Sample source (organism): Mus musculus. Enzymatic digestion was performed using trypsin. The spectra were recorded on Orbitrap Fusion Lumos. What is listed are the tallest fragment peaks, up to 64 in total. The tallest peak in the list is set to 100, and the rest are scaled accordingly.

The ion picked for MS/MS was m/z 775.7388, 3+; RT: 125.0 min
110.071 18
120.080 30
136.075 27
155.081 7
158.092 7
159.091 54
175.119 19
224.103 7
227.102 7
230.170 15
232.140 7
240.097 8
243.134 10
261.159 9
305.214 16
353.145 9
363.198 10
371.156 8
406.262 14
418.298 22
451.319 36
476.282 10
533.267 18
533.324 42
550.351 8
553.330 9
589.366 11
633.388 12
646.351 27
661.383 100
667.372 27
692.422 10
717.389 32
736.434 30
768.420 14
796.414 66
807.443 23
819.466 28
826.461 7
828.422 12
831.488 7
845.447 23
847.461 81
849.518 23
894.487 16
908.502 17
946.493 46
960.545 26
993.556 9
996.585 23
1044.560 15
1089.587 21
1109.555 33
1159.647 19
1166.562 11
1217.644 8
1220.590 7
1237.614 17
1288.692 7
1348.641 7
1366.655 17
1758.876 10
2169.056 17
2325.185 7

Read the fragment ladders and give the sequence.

The 3+ precursor ion, m/z 775.7388, has neutral mass 2324.195 Da.

y series (read from the C-terminus; start 19.018, water plus a proton):
y1 175.119: +156.101 = R
y3 363.198: +188.079 = possibly G + M, or S + T
y4 476.282: +113.084 = L/I
y5 589.366: +113.084 = L/I
y6 736.434: +147.068 = F
y7 849.518: +113.084 = L/I
y8 996.585: +147.067 = F
y9 1159.647: +163.062 = Y
y10 1288.692: +129.045 = E
Between the last y ion and the whole peptide (MH+): 1036.51 = a gap, left open

b series, N-terminal end first, starting from the mass of a proton (1.007):
b1 406.262: +405.255 = T with the terminal +304.21
b2 553.330: +147.068 = F
b3 667.372: +114.042 = N
b4 796.414: +129.042 = E
b(n) 1166.562: +370.148 = a gap, left open

Across the two ladders, b 796.414 to the complement of y 1288.692: 241.10 = a gap, left open

Partial sequence: (+304.21)-TFNE[gap 241.10]EYFLFLL[gap 188.079]R. Mass does not tell L from I, so L stands for either.

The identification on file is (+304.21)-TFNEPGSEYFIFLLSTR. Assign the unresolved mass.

241.10 Da is PGS, whose residues add up to 241.106.
188.079 Da is ST, whose residues add up to 188.080.
Total: 2324.201 Da calculated, 2324.195 Da from the precursor.

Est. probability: 0.99
Fragment ions:
175.119: y1
363.198: y3
476.282: y4
589.366: y5
736.434: y6
849.518: y7
996.585: y8
1159.647: y9
1288.692: y10
406.262: b1
553.330: b2
667.372: b3
796.414: b4
1166.562: b8
158.092: y1-NH3
768.420: a4
371.156: int EPGS
120.080: immonium F
136.075: immonium Y
305.214: tag ion